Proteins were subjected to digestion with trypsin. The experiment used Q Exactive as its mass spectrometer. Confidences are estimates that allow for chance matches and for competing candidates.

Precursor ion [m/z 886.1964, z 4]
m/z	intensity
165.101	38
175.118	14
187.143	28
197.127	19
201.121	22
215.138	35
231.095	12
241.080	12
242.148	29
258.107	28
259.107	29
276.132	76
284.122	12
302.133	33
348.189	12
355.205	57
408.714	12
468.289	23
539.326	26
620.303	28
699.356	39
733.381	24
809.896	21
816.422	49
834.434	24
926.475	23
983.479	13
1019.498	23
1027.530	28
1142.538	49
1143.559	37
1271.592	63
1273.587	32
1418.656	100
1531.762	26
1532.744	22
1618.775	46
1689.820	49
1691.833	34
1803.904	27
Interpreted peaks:
201.121 → y2-NH3
242.148 → int(LQ)
258.107 → int(QE)
259.107 → b2-NH3
276.132 → b2
348.189 → int(AYL)
355.205 → y3
468.289 → y4
539.326 → y5
699.356 → y6
926.475 → y8
1027.530 → y9
1142.538 → y10
1271.592 → y11
1418.656 → y12
1531.762 → y13
Peptide matches: {"FQTSAIMALQEASEAYLVGLFEDTNLC(cam)AIHAK": "good"}
Formula: C157H245N39O50S2 | Matched intensity: 49% | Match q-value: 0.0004